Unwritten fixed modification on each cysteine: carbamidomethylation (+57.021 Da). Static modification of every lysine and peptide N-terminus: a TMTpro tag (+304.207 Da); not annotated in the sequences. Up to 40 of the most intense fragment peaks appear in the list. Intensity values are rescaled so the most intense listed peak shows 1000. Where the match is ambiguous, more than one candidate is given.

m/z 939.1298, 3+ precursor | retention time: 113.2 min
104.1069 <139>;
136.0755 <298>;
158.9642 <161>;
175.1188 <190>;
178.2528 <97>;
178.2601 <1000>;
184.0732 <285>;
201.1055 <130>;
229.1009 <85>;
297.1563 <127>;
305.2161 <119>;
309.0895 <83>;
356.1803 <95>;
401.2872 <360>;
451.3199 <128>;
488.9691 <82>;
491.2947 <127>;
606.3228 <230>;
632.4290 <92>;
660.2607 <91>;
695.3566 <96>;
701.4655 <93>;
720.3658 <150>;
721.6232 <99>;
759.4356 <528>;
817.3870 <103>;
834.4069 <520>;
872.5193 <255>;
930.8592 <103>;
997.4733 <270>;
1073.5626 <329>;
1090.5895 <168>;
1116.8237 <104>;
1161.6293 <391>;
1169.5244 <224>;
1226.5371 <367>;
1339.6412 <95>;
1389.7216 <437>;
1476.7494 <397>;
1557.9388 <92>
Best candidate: WDNNYGDGISPMAW[+31.9898]IGSVDILR
Probability: 90%
Could also be: none in contention
Mods: dioxidation on W14 | Elemental formula: C119[13C]7H188N30[15N]2O39S | Precursor error: +2.4 ppm | Matched intensity: 66% | Protein match: Protein-glutamine gamma-glutamyltransferase 2 (Tgm2, P21981) | Position in protein: 241-262 | Order taken from the database: G6-D7, P11-M12, G16-D19
Peak annotations: 136.0755 is imm(Y); 175.1188 is y1; 201.1055 is int(PM-CO); 229.1009 is int(PM); 305.2161 is cleaved tag; 401.2872 is y3; 491.2947 is b1; 606.3228 is b2; 695.3566 is y12^2; 720.3658 is b3; 759.4356 is y7; 817.3870 is b4-NH3; 834.4069 is b4; 872.5193 is y8; 997.4733 is b5; 1073.5626 is y9-NH3; 1090.5895 is y9; 1161.6293 is y10; 1169.5244 is b7; 1226.5371 is b8; 1389.7216 is y12; 1476.7494 is y13

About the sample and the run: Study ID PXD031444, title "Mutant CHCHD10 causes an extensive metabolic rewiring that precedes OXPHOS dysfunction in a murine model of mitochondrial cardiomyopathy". Biological source: Mus musculus. The sample: material: heart. Enzyme: trypsin. Recorded with HCD fragmentation (instrument: Orbitrap Fusion Lumos).